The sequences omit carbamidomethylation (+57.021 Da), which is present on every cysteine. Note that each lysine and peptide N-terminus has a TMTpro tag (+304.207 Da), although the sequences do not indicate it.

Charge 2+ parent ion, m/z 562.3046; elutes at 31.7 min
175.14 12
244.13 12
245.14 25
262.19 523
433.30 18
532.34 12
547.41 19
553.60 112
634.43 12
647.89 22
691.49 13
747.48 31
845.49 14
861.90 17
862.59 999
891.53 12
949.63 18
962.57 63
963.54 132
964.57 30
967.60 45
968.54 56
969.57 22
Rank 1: QNSLDSR
How sure: 99%
Other contenders: nothing close
PTMs: only the fixed ones; Elemental formula: C39[13C]7H79N13[15N]2O17; Monoisotopic mass: 1122.5954 Da; Precursor error: -0.7 ppm; Bond coverage: 6 of 6; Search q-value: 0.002; Source protein: Signal peptidase I (lepB, A0A5P2BTM9); Position in protein: 229-235; Protein's organism: Streptomyces venezuelae; Order not fixed by the main ion series: none
Matched peaks:
175.14: y1
262.19: y2
433.30: b1
547.41: b2
634.43: b3
747.48: b4
862.59: b5
949.63: b6
245.14: y2-17
845.49: b5-17
553.60: parent-18(2+)

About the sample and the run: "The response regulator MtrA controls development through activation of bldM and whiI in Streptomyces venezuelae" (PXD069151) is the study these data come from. Origin (species): Streptomyces venezuelae. Mycelium from 5-day agar colonies lysed (SDS, French press, boiling), methanol/chloroform precipitated, trypsin digested, TMT16plex (12 channels) labelled, pooled, high-pH reversed-phase fractionated, analysed on Orbitrap Eclipse with RTS. Sample conditions: strain: NRRL B-65442; material: mycelium from agar colonies; time: 5 days; mixed channels: wild type and mtrA deletion, each on MYM agar and R2YE agar; genome: NZ_CP018074.1. Protease used: trypsin. The instrument in this experiment was Orbitrap Eclipse; ions were fragmented by CID. Fragment masses are of low resolution, good to about 0.5 m/z.